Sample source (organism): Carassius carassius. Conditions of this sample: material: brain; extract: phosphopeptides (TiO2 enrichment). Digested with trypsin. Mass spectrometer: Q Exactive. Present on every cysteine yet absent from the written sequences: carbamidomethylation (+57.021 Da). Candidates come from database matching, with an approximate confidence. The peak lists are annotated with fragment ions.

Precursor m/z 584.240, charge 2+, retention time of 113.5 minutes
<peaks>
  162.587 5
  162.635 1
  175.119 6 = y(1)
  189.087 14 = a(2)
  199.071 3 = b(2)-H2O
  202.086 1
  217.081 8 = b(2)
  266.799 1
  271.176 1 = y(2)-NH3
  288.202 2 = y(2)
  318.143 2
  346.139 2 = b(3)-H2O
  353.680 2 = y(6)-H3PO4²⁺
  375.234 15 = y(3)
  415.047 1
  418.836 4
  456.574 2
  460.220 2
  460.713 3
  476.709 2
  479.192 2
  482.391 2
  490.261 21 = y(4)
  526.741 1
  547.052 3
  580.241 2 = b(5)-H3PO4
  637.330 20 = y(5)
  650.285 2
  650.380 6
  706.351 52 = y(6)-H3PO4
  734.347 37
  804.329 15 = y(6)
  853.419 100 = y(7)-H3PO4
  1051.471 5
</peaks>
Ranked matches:
- DTFS(+79.97)FDSIR (firm)
Elemental formula: C48H71N12O20P
Bonds covered: 7 of 8
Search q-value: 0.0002
From protein: Microtubule-associated protein 1B-like (LOC113049537, A0A6P6K7B5)
Location: 1142-1150
Order taken from the database: D1-T2